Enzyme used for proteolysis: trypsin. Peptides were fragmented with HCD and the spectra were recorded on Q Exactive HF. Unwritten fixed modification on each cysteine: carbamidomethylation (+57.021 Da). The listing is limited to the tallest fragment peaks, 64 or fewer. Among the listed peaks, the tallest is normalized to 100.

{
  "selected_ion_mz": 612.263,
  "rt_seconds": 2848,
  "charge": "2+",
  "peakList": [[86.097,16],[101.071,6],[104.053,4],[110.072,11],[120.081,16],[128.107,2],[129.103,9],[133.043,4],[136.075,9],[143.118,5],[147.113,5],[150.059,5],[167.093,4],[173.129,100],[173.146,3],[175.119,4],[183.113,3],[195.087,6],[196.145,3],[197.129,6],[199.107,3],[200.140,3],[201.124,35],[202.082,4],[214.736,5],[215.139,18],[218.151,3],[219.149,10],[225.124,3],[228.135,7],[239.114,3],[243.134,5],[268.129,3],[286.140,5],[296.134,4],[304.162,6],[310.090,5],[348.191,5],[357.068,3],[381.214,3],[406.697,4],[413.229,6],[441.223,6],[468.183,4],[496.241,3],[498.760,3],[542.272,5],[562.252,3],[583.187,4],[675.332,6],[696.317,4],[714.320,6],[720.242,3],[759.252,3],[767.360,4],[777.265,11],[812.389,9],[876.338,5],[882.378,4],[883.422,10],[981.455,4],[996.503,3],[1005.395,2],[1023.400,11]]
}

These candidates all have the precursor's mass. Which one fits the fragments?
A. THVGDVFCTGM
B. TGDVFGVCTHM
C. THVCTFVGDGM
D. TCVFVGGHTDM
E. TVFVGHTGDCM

(E)
Series b and y, matched ions: 2 for A, 1 for B, 2 for C, 1 for D and 9 for E.

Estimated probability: 99%
Ion assignments: 173.129 a2; 201.124 b2; 120.081 imm(F); 1023.400 y9; 777.265 y7; 110.072 imm(H); 195.087 int(GH); 441.223 int(FVGH); 876.338 y8; 348.191 b3; 310.090 y2; 150.059 y1; 133.043 imm(C(cam)); 583.187 y5; 104.053 imm(M); 296.134 int(GHT); 167.093 int(GH-CO); 759.252 y7-H2O; 720.242 y6; 183.113 b2-H2O; 239.114 int(HT); 1005.395 y9-H2O